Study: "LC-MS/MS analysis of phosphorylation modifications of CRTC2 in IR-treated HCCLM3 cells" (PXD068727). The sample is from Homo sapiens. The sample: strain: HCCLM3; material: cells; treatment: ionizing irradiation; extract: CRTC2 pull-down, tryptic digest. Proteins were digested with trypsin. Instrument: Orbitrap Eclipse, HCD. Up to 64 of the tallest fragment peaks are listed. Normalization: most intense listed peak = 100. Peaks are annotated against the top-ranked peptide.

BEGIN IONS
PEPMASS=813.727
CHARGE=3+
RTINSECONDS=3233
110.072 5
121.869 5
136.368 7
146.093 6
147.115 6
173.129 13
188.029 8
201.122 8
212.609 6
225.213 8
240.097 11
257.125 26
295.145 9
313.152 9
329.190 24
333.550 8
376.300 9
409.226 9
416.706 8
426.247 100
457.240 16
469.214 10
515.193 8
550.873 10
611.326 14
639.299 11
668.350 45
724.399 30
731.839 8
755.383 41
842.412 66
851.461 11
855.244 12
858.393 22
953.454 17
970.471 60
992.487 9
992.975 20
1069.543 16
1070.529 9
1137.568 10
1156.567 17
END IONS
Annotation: 329.190: y3; 426.247: y4; 668.350: y7; 755.383: y8; 842.412: y9; 970.471: y10; 1069.543: y11; 1156.567: y12; 858.393: y17 2+; 201.122: b2; 457.240: b4; 611.326: b6; 724.399: b7; 409.226: y4-NH3; 953.454: y10-NH3; 173.129: a2; 257.125: internal QQ; 313.152: internal PSQ
Proposed sequence: SLQQPGLPSQSC[+57.0215]SVQSSGGQPPGR
Estimated probability: 0.99
Mods: carbamidomethylation on C12
Molecular formula: C99H163N33O37S
Bonds covered: 12 of 23
Protein match: CREB-regulated transcription coactivator 2 (CRTC2, Q53ET0)
Organism: Homo sapiens